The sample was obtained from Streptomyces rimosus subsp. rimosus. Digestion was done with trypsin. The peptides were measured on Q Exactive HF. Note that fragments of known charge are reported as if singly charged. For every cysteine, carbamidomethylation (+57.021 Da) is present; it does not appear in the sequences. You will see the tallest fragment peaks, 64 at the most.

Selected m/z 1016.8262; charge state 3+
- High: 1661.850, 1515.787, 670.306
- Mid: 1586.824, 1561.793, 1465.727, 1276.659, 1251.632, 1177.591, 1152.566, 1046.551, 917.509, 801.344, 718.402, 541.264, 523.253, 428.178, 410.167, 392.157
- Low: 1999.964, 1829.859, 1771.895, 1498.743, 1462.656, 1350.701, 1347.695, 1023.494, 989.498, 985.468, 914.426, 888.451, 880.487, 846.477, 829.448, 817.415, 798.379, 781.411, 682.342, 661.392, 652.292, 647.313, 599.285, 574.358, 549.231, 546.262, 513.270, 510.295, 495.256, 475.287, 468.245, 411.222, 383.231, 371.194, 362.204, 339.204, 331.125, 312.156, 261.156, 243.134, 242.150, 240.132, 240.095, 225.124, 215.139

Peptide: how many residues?
29 residues in total.

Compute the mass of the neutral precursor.
The m/z less the proton mass (1.00728), all multiplied by 3, is 3047.457 Da.

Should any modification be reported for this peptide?
Yes. Modification list: cyclisation to pyroglutamate on the N-terminus.

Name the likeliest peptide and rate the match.
[-17.0265]-QQSTLEMIASENFAPAAVMEAQGSVLTNK (near certain)

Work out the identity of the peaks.
215.139 int. TL, 225.124 int. LE-H2O, 240.095 b2, 242.150 int. AAV, 243.134 int. LE, 261.156 y2, 331.125 int. SEN, 339.204 int. PAAV, 362.204 y3, 410.167 b4-H2O, 428.178 b4, 475.287 y4, 513.270 a5, 523.253 b5-H2O, 541.264 b5, 574.358 y5, 599.285 int. PAAVME, 652.292 b6-H2O, 661.392 y6, 670.306 b6, 801.344 b7, 829.448 y8-NH3, 846.477 y8, 914.426 b8, 917.509 y9, 985.468 b9, 1023.494 y20-H2O++, 1046.551 y10, 1177.591 y11, 1276.659 y12, 1347.695 y13, 1462.656 b13, 1515.787 y15, 1586.824 y16